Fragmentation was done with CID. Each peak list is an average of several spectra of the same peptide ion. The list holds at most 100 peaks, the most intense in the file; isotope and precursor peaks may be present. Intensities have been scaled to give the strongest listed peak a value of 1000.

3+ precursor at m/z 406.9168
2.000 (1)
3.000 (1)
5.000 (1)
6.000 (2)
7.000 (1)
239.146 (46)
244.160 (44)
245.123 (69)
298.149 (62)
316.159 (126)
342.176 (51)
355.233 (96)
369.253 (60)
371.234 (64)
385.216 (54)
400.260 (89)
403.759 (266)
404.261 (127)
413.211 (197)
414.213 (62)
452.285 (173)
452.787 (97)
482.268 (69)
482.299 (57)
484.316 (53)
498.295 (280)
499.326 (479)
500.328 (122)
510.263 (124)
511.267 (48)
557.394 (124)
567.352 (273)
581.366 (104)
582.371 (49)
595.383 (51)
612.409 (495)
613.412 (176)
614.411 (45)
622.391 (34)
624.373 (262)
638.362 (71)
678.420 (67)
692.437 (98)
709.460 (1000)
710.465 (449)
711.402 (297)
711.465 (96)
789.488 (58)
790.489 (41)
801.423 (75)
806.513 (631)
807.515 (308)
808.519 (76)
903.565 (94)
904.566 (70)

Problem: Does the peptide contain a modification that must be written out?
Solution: No, there is none to report.

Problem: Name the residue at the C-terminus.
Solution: K, that is, lysine.

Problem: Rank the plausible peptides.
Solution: FPAPPPLVRPK (confidence 0.99)

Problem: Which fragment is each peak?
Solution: y6 709.460; y7 806.513; y5 612.409; y4 499.326; y6 isotope 710.465; y7 isotope 807.515; y7 2+ 403.759; b4 413.211; y5 isotope 613.412; y8 2+ 452.285; y7 2+ isotope 404.261; b3 316.159; b5 510.263; y4 isotope 500.328; y6-NH3 692.437; y8 2+ isotope 452.787; y6 2nd isotope 711.465; y6 2+ 355.233; y8 903.565; y3 400.260; y7 2nd isotope 808.519; y8 isotope 904.566; a5 482.268; b2 245.123; b4 isotope 414.213; b3-H2O 298.149; int. LVR 369.253; y7-NH3 789.488; y4-NH3 482.299; a4 385.216; y5-NH3 595.383; b5 isotope 511.267; y5 2nd isotope 614.411; y2 244.160; y7-NH3 isotope 790.489

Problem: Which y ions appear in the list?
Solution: y2, y3, y4, y5, y6, y7 and y8.

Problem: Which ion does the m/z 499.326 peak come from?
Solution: Assignment for m/z 499.326: y4, i.e. the last 4 residues (VRPK), charge 1+.

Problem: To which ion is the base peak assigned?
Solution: At m/z 709.460 the ion is y6, which denotes the last 6 residues (PLVRPK), charge 1+.